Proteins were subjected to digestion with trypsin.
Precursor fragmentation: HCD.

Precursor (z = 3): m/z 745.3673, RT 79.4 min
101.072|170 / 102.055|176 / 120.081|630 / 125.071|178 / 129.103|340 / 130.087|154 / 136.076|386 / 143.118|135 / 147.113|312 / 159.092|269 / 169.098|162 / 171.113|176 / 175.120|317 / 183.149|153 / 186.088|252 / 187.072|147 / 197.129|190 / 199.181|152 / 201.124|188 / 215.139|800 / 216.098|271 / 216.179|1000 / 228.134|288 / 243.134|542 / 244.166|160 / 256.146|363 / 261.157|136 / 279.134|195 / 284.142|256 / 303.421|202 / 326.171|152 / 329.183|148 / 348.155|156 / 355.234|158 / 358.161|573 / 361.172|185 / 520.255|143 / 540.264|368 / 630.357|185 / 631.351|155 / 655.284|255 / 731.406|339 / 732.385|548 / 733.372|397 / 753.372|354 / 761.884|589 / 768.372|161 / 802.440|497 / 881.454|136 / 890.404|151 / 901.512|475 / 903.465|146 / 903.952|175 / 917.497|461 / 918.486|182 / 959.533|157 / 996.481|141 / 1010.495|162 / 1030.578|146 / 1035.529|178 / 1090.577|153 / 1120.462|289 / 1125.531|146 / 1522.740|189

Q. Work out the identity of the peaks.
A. 175.120 (y1 +R) | 540.264 (y4 +YAM) | 655.284 (y5 +D) | 768.372 (y6 +I) | 881.454 (y7 +L) | 1010.495 (y8 +E) | 1125.531 (y9 +D) | 1522.740 (y13) | 761.884 (y13++) | 903.465 (y15++ +PW) | 996.481 (y17++ +DA) | 243.134 (b2 +LE) | 358.161 (b3 +D) | 753.372 (y13-NH3++) | 215.139 (a2) | 102.055 (immonium E) | 136.076 (immonium Y) | 159.092 (immonium W)

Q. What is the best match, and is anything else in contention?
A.
1. LEDAPWPATKDELIDYAMR (confidence 0.99)

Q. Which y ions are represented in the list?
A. y1, y4, y5, y6, y7, y8, y9, y13, y15 and y17.